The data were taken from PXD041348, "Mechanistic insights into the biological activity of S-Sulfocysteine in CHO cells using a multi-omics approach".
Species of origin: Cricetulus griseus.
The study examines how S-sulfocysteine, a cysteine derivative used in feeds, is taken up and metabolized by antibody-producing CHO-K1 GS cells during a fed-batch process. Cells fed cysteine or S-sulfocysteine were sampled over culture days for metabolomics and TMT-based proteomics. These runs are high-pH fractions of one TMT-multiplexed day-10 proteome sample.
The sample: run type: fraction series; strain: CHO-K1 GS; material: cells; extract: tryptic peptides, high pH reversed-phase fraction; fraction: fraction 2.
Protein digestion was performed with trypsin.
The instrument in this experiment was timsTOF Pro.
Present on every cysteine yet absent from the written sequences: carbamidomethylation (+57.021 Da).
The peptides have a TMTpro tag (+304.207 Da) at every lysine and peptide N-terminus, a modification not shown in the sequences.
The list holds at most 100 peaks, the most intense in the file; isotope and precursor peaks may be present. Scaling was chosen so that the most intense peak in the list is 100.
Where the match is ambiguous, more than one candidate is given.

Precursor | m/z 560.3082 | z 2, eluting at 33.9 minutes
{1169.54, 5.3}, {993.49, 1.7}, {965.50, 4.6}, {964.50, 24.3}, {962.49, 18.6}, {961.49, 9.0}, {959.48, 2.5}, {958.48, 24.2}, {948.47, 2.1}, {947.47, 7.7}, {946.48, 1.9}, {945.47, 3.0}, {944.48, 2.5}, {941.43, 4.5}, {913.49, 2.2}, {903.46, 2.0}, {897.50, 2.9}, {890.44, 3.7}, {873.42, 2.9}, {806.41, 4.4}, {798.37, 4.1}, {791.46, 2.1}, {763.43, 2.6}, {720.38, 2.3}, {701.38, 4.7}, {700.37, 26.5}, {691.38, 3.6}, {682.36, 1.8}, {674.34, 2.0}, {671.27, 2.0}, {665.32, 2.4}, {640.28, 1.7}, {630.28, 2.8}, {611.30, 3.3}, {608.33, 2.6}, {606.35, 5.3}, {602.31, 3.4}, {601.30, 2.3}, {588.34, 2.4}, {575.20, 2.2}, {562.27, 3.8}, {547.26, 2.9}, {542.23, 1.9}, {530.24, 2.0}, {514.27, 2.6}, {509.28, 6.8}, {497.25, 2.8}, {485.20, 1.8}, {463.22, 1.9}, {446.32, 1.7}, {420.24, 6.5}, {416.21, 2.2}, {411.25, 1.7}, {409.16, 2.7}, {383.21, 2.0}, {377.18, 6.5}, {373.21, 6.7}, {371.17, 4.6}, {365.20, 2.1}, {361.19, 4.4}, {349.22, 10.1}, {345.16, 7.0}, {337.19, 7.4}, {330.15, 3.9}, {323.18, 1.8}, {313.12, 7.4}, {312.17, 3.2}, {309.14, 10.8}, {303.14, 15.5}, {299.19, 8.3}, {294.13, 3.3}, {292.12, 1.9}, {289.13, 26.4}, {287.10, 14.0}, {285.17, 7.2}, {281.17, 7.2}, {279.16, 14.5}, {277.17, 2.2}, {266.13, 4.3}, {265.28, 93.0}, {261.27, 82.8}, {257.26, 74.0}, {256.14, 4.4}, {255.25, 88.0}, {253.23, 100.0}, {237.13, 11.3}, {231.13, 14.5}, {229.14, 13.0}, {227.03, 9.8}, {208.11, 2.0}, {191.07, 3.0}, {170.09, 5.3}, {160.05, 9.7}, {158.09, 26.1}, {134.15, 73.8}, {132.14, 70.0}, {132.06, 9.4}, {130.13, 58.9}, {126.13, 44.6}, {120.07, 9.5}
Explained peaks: 126.13 -> tag reporter, 130.13 -> tag reporter, 132.14 -> tag reporter, 134.15 -> tag reporter, 312.17 -> y3-NH3, 383.21 -> y4-NH3, 420.24 -> b1, 497.25 -> y6-NH3, 514.27 -> y6, 601.30 -> y7, 682.36 -> y8-H2O, 700.37 -> y8, 720.38 -> b5
Best candidate: DVSGGAGPR
Est. probability: 0.90
Calculated mass: 1118.6005 Da; Error: +1.2 ppm; Explained intensity: 24%; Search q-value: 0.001; From protein: Kinesin light chain (Klc2, G3I2F0); Protein positions: 510-518; Organism: Cricetulus griseus; Precursor neutral mass: 1118.602 Da